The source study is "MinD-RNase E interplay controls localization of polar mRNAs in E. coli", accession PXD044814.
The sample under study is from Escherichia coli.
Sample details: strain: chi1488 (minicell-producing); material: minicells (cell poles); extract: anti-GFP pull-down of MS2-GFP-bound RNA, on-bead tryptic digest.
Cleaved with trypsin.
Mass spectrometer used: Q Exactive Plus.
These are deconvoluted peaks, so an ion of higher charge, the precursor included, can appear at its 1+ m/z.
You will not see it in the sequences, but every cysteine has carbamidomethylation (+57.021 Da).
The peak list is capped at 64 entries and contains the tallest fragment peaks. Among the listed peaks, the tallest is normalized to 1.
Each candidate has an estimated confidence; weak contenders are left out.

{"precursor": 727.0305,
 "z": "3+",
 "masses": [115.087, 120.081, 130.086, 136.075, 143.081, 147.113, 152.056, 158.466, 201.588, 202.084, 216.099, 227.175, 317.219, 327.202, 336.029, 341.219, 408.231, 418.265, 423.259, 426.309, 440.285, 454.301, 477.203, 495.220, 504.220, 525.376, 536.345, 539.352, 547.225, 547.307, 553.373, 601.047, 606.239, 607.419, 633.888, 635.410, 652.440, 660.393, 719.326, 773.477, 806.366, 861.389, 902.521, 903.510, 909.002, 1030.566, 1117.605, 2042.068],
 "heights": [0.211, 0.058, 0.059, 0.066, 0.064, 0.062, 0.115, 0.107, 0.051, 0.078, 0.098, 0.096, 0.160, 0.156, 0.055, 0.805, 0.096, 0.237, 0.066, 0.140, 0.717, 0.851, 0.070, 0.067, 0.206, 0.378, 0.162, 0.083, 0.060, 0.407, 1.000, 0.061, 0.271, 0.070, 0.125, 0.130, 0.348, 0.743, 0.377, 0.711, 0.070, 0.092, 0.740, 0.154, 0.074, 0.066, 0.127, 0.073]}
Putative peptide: AAPSYEELSNSQELLETGIK (prob. 99%)
Elemental formula: C94H151N23O36
Calculated monoisotopic mass: 2178.0692 Da
Precursor mass error: +0.2 ppm
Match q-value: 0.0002
Source protein: ATP synthase subunit beta (atpD, P0ABB6)
Position in protein: 113-132
Organism: Escherichia coli
Residues whose order the peaks leave open: P3-L8, S9-N10, G18-I19
Peak assignments: 660.393: y(6), 902.521: y(8), 773.477: y(7), 547.307: y(5), 719.326: internal-PSYEEL, 606.239: internal-PSYEE, 418.265: y(4), 115.087: a(2), 317.219: y(3), 1117.605: y(10), 861.389: b(8), 1030.566: y(9), 136.075: imm. Y, 143.081: b(2), 147.113: y(1), 130.086: y(1)-NH3